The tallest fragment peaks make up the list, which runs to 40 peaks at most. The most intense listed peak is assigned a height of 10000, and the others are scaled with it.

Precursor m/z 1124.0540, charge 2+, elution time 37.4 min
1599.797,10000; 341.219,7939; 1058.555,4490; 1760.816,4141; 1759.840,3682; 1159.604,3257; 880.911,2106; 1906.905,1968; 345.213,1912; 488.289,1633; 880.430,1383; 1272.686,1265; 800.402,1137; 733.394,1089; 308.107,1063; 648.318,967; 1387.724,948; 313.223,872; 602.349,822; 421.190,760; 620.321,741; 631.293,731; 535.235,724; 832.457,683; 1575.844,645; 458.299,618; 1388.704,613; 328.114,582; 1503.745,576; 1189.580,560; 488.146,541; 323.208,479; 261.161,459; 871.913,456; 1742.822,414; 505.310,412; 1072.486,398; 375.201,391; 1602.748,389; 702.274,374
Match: NLLFC[Carbamidomethyl]PDDITPEVMGSLPTK
ID confidence: 99%
Other contenders: none
Molecular formula: C99H159N23O32S2
Calculated monoisotopic mass: 2246.0963 Da
Precursor mass error: -1.3 ppm
Matched intensity: 80%
Stretches of unproven order: N1-L3, P6-D7, P11-E12, G15-S16, P18-K20
Peak identities: int LF = 261.161, int FC[Carbamidomethyl] = 308.107, a3 = 313.223, b3-H2O = 323.208, int PDD = 328.114, b3 = 341.219, y3 = 345.213, int LFC[Carbamidomethyl] = 421.190, y4 = 458.299, int C[Carbamidomethyl]PDD = 488.146, b4 = 488.289, y6 = 602.349, a5 = 620.321, b5-NH3 = 631.293, b5 = 648.318, y7 = 733.394, y15²⁺ = 800.402, y8 = 832.457, y16-NH3²⁺ = 871.913, y10 = 1058.555, y11 = 1159.604, y12 = 1272.686, y13 = 1387.724, y15 = 1599.797, y16-NH3 = 1742.822, y16 = 1759.840, y17 = 1906.905

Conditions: Sample source (organism): Myxococcus xanthus DK 1622. Sample details: strain: DK1622 background; material: cells. The digestion used trypsin. The spectra come from Orbitrap Exploris 480, and fragmentation was by HCD.